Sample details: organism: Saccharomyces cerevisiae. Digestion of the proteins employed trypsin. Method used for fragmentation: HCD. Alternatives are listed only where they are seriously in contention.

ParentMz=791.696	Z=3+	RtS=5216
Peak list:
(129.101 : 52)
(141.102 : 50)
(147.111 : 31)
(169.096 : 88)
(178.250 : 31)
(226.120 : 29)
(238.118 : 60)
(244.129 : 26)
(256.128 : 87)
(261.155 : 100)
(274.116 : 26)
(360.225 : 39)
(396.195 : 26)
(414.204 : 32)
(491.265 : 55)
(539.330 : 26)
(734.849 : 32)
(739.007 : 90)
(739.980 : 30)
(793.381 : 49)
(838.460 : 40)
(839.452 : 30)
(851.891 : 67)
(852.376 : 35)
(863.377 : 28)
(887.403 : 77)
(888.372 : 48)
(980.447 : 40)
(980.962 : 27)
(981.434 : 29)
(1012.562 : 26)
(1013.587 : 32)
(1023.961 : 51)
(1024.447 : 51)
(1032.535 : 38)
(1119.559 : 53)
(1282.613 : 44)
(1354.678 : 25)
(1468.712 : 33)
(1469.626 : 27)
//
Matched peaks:
  129.101 y1-H2O
  141.102 internal PA-CO
  147.111 y1
  169.096 internal PA
  238.118 b3-H2O
  244.129 y2-NH3
  256.128 b3
  261.155 y2
  360.225 y3
  396.195 b5-H2O
  414.204 b5
  491.265 y4
  734.849 y13++
  739.007 y20+++
  838.460 y7
  851.891 y15++
  887.403 y16++
  980.447 y17++
  1023.961 y18++
  1032.535 y9
  1119.559 y10
  1282.613 y11
  1468.712 y13
Ranked matches: {"GTPASWASM[+15.9949]N[+0.9840]AYSGHSFIMVNK": 0.95}
Calculated mass: 2372.0566 Da
Matched intensity: 69%
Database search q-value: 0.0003
Observed mass: 2372.066 Da